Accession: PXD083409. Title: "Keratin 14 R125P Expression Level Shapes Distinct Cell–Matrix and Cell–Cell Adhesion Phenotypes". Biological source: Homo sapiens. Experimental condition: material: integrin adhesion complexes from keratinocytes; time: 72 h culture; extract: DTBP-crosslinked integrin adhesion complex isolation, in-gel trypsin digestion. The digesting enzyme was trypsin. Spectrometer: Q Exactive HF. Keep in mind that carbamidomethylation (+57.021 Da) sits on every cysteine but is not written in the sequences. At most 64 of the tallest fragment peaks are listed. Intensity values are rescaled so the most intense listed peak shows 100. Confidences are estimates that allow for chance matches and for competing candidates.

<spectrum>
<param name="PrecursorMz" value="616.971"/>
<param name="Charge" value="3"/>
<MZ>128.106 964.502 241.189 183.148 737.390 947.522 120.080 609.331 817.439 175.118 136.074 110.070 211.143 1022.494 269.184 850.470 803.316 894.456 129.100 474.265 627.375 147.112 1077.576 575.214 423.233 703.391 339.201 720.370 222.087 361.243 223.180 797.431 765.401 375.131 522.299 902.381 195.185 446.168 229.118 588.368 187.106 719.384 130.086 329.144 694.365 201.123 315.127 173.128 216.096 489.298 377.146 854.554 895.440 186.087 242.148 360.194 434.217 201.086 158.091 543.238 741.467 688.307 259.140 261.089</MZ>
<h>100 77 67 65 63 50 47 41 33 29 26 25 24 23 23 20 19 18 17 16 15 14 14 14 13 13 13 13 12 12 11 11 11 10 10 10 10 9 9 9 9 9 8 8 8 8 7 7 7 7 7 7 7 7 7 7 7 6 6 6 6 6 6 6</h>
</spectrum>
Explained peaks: 120.080 (imm F), 158.091 (y1-NH3+), 175.118 (y1+), 259.140 (y2-NH3+), 261.089 (b2+), 315.127 (internal ENA), 339.201 (internal PIQ), 360.194 (y6-H2O++), 375.131 (b3+), 423.233 (y3+), 446.168 (b4+), 474.265 (y8++), 522.299 (y4+), 575.214 (b5+), 609.331 (y5+), 719.384 (y6-H2O+), 720.370 (y6-NH3+), 737.390 (y6+), 803.316 (b7+), 850.470 (y7+), 902.381 (b8+), 947.522 (y8+)
Proposed sequence: MENAELDVPIQSVFTR 90%
Modifications: none
Formula: C80H129N21O27S
Observed mass: 1847.891 Da